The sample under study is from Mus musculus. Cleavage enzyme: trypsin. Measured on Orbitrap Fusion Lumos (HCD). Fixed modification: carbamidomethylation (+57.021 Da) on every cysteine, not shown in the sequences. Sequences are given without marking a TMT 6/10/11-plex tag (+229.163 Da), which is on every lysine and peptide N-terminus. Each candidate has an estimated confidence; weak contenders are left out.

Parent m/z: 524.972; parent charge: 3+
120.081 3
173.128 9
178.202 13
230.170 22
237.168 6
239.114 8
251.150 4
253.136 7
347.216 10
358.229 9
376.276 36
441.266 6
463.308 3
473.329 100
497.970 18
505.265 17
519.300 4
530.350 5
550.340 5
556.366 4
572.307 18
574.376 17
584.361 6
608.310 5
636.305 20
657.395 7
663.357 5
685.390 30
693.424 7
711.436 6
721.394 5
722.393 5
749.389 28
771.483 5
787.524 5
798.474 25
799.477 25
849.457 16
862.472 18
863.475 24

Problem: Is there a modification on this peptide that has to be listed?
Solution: Yes. On the peptide: oxidation on M2.

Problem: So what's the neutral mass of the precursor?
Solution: It comes to 1571.894 Da, via (m/z − 1.00728) × 3.

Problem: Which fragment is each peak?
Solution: 376.276 -> y1 +K, 473.329 -> y2 +P, 237.168 -> y2++, 574.376 -> y3 +T, 711.436 -> y4 +H, 358.229 -> b1 +Q, 505.265 -> b2 +M(+15.99), 636.305 -> b3 +M, 749.389 -> b4 +L, 862.472 -> b5 +I, 556.366 -> y3-H2O, 693.424 -> y4-H2O, 347.216 -> y4-H2O++, 441.266 -> b2-CH4SO, 572.307 -> b3-CH4SO, 685.390 -> b4-CH4SO, 798.474 -> b5-CH4SO, 608.310 -> a3, 721.394 -> a4, 519.300 -> prec-NH3+++, 239.114 -> internal-HT, 251.150 -> internal-IH, 230.170 -> tag ion, 799.477 -> b5-CH4SO M+1

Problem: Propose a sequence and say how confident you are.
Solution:
- QM(+15.99)MLIHTPK - 99%